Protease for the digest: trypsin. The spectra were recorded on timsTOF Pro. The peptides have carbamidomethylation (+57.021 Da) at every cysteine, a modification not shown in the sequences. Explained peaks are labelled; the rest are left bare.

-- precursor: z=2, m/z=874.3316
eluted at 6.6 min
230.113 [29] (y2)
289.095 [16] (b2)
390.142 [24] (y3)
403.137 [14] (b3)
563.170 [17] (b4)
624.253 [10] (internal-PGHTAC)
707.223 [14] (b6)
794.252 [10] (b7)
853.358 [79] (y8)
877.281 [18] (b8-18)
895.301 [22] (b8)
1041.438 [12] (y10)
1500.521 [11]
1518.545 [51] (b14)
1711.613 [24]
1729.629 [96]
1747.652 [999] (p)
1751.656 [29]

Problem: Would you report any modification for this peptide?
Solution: No modification to report.

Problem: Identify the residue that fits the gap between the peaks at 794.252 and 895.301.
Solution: A gap of 101.049 fits threonine (T), residue mass 101.048.

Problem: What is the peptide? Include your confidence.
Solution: CQNCGSSTPGHTACPN [99%]

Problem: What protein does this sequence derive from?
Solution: Large ribosomal subunit protein bL32 (rpmF, B2UMG0), residues 30 to 45.

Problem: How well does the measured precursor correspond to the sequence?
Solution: With a calculated m/z of 874.3327, the error comes to -1.3 ppm.

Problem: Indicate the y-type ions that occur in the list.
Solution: y2, y3, y8 and y10.

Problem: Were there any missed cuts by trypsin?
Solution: Zero missed sites.